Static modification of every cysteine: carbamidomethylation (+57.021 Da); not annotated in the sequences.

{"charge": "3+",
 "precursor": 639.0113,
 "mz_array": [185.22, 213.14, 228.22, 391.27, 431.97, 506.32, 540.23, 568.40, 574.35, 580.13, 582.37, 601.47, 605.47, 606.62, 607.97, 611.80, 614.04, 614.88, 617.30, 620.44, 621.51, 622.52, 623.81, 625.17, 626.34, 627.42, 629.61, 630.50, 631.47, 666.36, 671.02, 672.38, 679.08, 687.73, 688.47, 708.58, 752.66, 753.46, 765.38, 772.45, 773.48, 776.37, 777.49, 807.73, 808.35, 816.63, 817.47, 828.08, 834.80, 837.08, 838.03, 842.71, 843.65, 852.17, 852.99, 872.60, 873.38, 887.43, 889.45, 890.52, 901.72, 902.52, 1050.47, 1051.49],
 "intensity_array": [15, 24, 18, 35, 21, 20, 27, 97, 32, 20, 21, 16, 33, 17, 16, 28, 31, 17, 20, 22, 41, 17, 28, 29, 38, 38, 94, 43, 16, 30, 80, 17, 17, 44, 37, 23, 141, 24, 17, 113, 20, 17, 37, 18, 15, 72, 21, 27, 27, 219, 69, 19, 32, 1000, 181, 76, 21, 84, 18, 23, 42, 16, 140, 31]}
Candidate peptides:
* IVAQYNGHLGPVYSLQR	99%
Mass error: +0.5 ppm
Share of listed intensity explained: 42%
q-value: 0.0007
Neutral mass: 1914.012 Da
Order taken from the database: G7-V12, Y13-R17
What each peak is: 852.17 (y15^2+) | 752.66 (y13^2+) | 568.40 (y15^3+) | 671.02 (y12^2+) | 816.63 (y14^2+) | 901.72 (y16^2+) | 614.04 (y11^2+) | 666.36 (y5) | 213.14 (b2)

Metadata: The sample derives from Magallana gigas. Sample conditions: material: gill mitochondria; extract: phosphoprotein-enriched mitochondrial proteins. Enzyme: trypsin. Fragment tolerance: 0.5 m/z.